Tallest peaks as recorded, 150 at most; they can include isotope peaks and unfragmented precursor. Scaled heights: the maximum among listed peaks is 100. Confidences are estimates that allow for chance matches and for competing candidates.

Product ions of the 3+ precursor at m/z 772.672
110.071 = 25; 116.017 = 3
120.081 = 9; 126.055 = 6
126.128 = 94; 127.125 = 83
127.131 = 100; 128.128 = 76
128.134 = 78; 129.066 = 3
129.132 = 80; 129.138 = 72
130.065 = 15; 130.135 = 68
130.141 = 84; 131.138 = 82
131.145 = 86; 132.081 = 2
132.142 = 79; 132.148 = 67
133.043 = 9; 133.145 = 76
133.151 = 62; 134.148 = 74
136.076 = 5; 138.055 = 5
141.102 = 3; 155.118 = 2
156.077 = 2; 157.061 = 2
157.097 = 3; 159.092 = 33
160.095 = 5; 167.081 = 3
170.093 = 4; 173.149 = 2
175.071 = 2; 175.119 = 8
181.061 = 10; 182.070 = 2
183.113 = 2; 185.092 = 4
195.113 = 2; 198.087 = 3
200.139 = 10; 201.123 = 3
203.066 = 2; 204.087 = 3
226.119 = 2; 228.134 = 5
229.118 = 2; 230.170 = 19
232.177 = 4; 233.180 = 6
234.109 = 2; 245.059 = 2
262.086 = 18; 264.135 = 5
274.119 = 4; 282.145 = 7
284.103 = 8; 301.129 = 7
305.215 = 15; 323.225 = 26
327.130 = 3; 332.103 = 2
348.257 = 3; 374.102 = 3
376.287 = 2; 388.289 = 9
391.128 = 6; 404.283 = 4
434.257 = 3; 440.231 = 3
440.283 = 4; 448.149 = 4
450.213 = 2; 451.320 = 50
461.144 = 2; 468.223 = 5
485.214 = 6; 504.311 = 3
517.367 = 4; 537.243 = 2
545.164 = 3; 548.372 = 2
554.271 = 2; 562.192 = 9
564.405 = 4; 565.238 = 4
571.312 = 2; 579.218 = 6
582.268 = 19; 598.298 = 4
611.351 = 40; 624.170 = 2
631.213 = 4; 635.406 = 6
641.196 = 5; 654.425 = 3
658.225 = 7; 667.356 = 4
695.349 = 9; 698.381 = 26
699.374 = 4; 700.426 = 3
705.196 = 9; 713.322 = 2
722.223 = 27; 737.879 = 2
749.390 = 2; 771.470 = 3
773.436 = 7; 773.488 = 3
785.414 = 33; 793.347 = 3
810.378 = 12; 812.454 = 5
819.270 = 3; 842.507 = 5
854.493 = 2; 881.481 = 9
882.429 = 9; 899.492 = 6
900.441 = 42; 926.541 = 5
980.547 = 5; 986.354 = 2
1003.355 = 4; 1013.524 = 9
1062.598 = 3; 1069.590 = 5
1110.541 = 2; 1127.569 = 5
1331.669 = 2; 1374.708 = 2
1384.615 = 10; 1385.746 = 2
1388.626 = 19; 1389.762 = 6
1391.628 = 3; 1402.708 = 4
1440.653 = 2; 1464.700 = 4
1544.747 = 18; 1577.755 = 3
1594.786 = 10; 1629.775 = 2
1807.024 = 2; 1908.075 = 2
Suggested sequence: NM(ox)EGNC(cam)PPSWNIDSSC(cam)K(tmtpro) (confidence 99%)
Modifications: oxidation on M2, carbamidomethylation on C6, carbamidomethylation on C16 and a TMTpro tag on K17 | Molecular formula: C88[13C]7H147N25[15N]2O34S3 | Theoretical neutral mass: 2314.9941 Da | Bonds covered: 14 of 16 | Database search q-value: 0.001 | Species: Rattus norvegicus
Peak annotations: 451.320 = y1 | 611.351 = y2 | 698.381 = y3 | 785.414 = y4 | 900.441 = y5 | 1013.524 = y6 | 1127.569 = y7 | 1594.786 = y11 | 262.086 = b2 | 391.128 = b3 | 448.149 = b4 | 562.192 = b5 | 722.223 = b6 | 819.270 = b7 | 1003.355 = b9 | 882.429 = y5-H2O | 1110.541 = y7-NH3 | 1577.755 = y11-NH3 | 198.087 = b2-CH4SO | 245.059 = b2-NH3 | 327.130 = b3-CH4SO | 374.102 = b3-NH3 | 545.164 = b5-NH3 | 658.225 = b6-CH4SO | 705.196 = b6-NH3 | 157.061 = internal SS-H2O | 157.097 = internal PS-CO | 167.081 = internal PS-H2O | 175.071 = internal SS | 185.092 = internal PS | 195.113 = internal PP | 200.139 = internal NI-CO | 201.123 = internal ID-CO | 203.066 = internal DS | 228.134 = internal NI | 229.118 = internal ID | 264.135 = internal PPS-H2O | 274.119 = internal SW | 282.145 = internal PPS | 301.129 = internal WN | 332.103 = internal GNC(cam) | 461.144 = internal EGNC(cam) | 468.223 = internal PPSW | 485.214 = internal PSWN | 582.268 = internal PPSWN | 598.298 = internal PSWNI | 695.349 = internal PPSWNI | 713.322 = internal PSWNID | 133.043 = imm(C(cam)) | 159.092 = imm(W) | 305.215 = cleaved tag | 126.128 = reporter ion | 127.125 = reporter ion | 127.131 = reporter ion | 128.128 = reporter ion | 128.134 = reporter ion | 129.132 = reporter ion | 129.138 = reporter ion | 130.135 = reporter ion | 130.141 = reporter ion | 131.138 = reporter ion | 131.145 = reporter ion | 132.142 = reporter ion | 132.148 = reporter ion | 133.145 = reporter ion | 133.151 = reporter ion | 134.148 = reporter ion | 160.095 = imm(W) isotope

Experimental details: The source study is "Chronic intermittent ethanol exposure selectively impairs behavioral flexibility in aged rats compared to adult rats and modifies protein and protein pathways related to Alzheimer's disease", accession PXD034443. Derived from Rattus norvegicus. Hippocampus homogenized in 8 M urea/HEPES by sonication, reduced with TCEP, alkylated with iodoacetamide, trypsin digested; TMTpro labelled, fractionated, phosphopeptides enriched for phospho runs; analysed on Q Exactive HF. Sample conditions: material: hippocampus; time: young adult (8 weeks old at start); tmt mix: ethanol gavage and water gavage rats; fraction: 13. The digest was prepared with trypsin. Run on Q Exactive HF.